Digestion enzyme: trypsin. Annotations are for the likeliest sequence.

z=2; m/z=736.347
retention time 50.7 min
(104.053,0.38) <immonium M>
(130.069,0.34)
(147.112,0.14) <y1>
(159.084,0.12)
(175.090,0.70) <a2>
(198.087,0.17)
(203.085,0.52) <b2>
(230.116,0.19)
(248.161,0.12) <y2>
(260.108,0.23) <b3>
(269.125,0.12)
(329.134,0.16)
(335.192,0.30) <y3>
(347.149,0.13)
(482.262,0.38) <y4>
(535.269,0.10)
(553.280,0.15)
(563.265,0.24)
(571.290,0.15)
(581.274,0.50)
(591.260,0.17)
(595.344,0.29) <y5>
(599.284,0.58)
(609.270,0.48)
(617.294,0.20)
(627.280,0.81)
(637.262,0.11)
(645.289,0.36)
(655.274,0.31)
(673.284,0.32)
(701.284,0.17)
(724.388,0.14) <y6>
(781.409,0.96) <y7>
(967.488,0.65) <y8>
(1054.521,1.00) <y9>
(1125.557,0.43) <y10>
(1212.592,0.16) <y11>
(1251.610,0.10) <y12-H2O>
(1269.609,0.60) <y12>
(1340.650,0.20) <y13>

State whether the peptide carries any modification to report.
No reportable modification.

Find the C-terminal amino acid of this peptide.
Lysine, written K.

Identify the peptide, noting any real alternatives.
#1 MAGSASWGELFSTK, very strong, 99%

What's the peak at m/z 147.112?
The identity of the m/z 147.112 peak is y1: the last residue (K), charge 1+.